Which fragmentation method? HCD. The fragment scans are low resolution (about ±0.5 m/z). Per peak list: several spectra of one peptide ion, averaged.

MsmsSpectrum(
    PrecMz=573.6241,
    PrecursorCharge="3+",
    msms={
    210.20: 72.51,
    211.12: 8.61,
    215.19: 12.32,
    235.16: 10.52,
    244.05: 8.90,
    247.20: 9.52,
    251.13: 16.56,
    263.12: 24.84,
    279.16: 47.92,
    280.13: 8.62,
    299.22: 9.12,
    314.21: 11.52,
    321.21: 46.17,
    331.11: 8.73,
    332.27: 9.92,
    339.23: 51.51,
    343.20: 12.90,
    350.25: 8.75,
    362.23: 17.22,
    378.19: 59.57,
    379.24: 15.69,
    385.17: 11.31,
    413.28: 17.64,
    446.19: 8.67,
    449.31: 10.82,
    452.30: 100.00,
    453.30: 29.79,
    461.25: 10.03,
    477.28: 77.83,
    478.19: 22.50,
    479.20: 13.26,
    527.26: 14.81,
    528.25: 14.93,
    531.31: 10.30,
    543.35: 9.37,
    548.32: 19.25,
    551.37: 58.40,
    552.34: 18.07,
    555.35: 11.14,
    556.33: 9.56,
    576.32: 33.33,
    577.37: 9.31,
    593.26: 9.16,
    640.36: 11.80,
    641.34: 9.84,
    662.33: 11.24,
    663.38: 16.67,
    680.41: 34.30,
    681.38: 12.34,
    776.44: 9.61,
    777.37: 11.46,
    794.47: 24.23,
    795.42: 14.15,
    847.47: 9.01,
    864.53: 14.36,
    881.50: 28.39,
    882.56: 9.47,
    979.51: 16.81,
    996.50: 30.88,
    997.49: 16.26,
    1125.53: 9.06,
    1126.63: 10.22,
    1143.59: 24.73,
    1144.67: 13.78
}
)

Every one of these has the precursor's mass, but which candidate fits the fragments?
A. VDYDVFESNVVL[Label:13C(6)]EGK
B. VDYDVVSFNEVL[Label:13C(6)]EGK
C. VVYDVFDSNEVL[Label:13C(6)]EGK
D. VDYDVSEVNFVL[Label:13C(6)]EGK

It's C: VVYDVFDSNEVL[Label:13C(6)]EGK.

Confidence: 99%
What each peak is: 452.30 [y4], 477.28 [b4], 551.37 [y5], 680.41 [y6], 576.32 [b5], 996.50 [y9], 453.30 [y4 iso1], 881.50 [y8], 1143.59 [y10], 794.47 [y7], 478.19 [b4 iso1], 548.32 [a5], 552.34 [y5 iso1], 362.23 [b3], 979.51 [y9-17], 663.38 [y6-17], 997.49 [y9 iso1], 795.42 [y7 iso1], 1144.67 [y10 iso1], 681.38 [y6 iso1], 882.56 [y8 iso1], 577.37 [b5 iso1]